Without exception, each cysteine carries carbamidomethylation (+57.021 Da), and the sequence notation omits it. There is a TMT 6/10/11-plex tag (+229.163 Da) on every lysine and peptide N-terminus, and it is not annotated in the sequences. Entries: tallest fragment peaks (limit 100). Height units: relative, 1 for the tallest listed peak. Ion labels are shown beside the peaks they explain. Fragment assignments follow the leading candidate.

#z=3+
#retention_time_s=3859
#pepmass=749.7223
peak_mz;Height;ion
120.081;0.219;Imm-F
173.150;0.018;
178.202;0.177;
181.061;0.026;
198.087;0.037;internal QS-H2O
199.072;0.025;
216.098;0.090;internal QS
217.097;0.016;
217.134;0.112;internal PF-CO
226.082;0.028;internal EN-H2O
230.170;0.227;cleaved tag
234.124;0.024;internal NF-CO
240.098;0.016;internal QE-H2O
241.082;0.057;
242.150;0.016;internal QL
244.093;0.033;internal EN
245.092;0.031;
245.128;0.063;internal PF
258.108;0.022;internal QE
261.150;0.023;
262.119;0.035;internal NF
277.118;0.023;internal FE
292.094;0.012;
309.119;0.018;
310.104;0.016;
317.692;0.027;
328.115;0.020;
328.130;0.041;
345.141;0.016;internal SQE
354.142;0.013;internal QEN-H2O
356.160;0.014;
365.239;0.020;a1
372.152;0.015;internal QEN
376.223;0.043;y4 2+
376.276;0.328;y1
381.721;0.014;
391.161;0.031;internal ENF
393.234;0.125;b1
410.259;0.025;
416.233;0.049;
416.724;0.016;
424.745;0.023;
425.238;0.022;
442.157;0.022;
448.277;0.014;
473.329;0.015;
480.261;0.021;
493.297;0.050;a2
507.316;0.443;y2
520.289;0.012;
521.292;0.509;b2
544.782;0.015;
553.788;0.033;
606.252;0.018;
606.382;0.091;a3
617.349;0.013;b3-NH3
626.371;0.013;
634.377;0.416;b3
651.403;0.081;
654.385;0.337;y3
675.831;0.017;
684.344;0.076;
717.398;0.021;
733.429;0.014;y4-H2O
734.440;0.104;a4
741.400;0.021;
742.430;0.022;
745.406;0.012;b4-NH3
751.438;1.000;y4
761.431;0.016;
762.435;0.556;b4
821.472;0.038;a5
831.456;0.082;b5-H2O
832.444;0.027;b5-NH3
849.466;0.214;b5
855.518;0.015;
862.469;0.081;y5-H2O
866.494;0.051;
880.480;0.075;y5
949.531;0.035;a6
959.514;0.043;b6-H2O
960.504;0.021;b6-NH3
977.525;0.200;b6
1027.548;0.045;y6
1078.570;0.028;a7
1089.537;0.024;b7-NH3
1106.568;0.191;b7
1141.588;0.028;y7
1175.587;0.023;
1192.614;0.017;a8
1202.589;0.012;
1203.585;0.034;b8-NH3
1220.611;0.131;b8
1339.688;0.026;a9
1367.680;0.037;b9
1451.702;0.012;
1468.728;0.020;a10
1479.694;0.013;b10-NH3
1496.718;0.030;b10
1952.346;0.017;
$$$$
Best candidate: YQLQSQENFEPFMK (almost certain, 99%)
Chemical formula: C97[13C]8H157N21[15N]2O29S
Calculated mass: 2246.1447 Da
Matched intensity: 84%
Bond coverage: 13 of 13
Taxon: Mus musculus

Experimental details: The biological source of the sample is Mus musculus. Sample details: run type: fraction series; material: liver; genotype: Hlcs floxed; time: 24 h fasted; tmt mix: eGFP-injected control and iCre-injected Hlcs liver knockout; fraction: 6. Proteins were digested with trypsin. Instrument used: Orbitrap Fusion Lumos. Fragmentation used: HCD.